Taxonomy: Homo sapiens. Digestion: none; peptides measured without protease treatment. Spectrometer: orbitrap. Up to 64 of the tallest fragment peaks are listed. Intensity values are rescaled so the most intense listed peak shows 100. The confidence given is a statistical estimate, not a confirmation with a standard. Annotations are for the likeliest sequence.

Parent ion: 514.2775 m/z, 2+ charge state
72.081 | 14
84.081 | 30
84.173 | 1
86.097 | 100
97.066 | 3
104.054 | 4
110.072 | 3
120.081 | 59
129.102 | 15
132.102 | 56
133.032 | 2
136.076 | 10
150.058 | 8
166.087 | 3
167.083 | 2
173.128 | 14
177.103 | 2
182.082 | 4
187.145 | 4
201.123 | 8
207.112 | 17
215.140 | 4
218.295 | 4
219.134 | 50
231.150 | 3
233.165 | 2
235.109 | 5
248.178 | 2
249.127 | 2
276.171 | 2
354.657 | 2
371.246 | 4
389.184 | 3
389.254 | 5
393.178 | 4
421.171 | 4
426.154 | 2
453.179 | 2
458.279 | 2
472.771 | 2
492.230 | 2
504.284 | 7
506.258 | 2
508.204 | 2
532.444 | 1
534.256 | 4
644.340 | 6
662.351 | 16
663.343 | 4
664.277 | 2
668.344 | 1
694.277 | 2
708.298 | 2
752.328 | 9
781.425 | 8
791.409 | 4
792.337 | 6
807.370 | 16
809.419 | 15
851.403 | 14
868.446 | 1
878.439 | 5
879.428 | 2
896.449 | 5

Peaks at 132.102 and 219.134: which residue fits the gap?
A gap of 87.032 fits serine (S), residue mass 87.032.

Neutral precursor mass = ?
1026.540 Da, obtained as 2 × (m/z − 1.00728).

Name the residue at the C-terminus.
Leucine or isoleucine, L/I.

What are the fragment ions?
imm L/I = 86.097, imm F = 120.081, y1 = 132.102, y2 = 219.134, imm K-17 = 84.081, int(FS-28) = 207.112, b6 = 662.351, b7 = 809.419, y2-18 = 201.123, a7 = 781.425, b4 = 504.284, b6-18 = 644.340, b3 = 389.254, b8 = 896.449, int(FS) = 235.109, b8-18 = 878.439, b7-18 = 791.409, b3-18 = 371.246, int(TGFS) = 393.178, int(DTGF) = 421.171, a2 = 248.178, b8-17 = 879.428, y5-18 = 506.258, b2 = 276.171

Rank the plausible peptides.
KFIDTGFSL - very high

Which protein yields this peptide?
E3 ubiquitin-protein ligase Itchy homolog (ITCH, Q96J02), residues 653 to 661; it is shared, with other genes numbering 1.